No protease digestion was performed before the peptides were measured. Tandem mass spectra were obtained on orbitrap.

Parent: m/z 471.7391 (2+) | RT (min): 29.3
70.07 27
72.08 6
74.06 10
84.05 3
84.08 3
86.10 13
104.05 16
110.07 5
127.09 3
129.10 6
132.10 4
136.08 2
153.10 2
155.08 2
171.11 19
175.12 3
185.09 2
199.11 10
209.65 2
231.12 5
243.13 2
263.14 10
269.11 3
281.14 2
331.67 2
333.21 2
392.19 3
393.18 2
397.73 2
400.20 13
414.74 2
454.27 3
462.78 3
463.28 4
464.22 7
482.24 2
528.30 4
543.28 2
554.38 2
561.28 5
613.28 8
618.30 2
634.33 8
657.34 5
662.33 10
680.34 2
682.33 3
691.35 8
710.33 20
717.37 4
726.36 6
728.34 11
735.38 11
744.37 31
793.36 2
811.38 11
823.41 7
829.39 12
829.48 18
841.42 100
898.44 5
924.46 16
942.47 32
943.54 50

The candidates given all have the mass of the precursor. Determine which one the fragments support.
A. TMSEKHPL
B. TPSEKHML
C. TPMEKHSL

B fits best. Matched b and y ions stand at 3 for A, 11 for B and 5 for C.

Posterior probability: 0.99
Peaks accounted for: 70.07: Imm-P, 74.06: a1, 84.05: Imm-E-H2O, 84.08: Imm-K-NH3, 86.10: Imm-L/I, 104.05: Imm-M, 110.07: Imm-H, 132.10: y1, 171.11: a2, 185.09: internal-PS, 199.11: b2, 263.14: y2, 269.11: internal-HM, 331.67: b6-H2O(2+), 400.20: y3, 482.24: internal-SEKH, 528.30: y4, 543.28: b5, 657.34: y5, 662.33: b6-H2O, 680.34: b6, 710.33: internal-PSEKHM, 726.36: y6-H2O, 744.37: y6, 793.36: b7-H2O, 811.38: b7, 823.41: y7-H2O, 841.42: y7, 942.47: p